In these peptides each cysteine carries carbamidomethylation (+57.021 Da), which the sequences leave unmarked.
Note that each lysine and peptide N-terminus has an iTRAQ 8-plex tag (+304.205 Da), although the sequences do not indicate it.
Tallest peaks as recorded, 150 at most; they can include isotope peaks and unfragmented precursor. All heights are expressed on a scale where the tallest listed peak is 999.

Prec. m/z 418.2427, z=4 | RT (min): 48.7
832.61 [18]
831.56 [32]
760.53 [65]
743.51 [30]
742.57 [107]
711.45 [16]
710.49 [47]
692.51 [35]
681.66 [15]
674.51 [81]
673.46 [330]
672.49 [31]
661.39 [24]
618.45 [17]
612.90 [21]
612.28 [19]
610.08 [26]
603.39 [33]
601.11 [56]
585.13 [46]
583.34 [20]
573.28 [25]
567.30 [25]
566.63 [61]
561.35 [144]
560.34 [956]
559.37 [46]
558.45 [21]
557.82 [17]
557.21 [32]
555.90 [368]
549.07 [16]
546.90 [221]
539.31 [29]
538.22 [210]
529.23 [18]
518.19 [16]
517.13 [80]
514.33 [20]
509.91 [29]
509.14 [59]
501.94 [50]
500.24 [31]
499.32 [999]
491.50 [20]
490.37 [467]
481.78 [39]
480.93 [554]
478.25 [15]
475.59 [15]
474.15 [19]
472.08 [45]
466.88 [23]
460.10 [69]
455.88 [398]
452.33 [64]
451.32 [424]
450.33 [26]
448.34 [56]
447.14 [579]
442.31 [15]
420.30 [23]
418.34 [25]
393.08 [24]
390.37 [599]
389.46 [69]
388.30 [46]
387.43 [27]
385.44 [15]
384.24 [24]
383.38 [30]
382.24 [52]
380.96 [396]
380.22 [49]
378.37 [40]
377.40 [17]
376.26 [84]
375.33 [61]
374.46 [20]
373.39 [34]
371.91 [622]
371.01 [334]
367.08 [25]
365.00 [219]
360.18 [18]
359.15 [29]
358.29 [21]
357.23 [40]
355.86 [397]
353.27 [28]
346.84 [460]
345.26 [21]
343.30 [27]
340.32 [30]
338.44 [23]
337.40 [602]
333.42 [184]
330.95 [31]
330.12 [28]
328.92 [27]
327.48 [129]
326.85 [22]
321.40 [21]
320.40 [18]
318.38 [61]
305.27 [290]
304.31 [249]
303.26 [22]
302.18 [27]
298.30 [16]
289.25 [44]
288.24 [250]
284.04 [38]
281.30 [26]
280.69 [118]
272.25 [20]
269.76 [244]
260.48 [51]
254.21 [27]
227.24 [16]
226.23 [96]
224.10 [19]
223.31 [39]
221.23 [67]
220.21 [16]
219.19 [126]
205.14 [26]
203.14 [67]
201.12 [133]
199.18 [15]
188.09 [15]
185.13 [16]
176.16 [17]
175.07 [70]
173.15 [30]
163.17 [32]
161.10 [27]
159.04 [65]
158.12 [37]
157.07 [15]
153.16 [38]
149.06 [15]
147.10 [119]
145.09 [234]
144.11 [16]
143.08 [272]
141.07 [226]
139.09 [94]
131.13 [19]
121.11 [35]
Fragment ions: 451.32 -> y1, 226.23 -> y1^2, 538.22 -> y2, 269.76 -> y2^2, 327.48 -> y3^2, 355.86 -> y4^2, 455.88 -> y6^2, 499.32 -> y7^2, 555.90 -> y8^2, 376.26 -> b1, 447.14 -> b2, 560.34 -> b3, 673.46 -> b4, 760.53 -> b5, 380.96 -> b5^2, 831.56 -> b6, 480.93 -> b7^2, 546.90 -> y8-H2O^2, 371.91 -> b5-H2O^2, 377.40 -> b1 M+1, 448.34 -> b2 M+1, 452.33 -> y1 M+1, 539.31 -> y2 M+1, 561.35 -> b3 M+1, 674.51 -> b4 M+1, 832.61 -> b6 M+1
Candidates, best first:
* AAIISAEGDSK (high, 99%)
Molecular formula: C58[13C]14H124N18[15N]2O24
Calculated monoisotopic mass: 1668.9508 Da
Explained intensity: 47%
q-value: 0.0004
Observed mass: 1668.942 Da

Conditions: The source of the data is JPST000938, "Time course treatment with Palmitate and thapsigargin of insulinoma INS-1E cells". The material is from Rattus rattus. Experimental condition: material: INS-1E insulinoma cells; strain: INS-1E. The sample was digested using trypsin. Recorded with CID fragmentation (instrument: LTQ Orbitrap Velos). Fragments were measured at unit resolution, so match them within 0.5 m/z.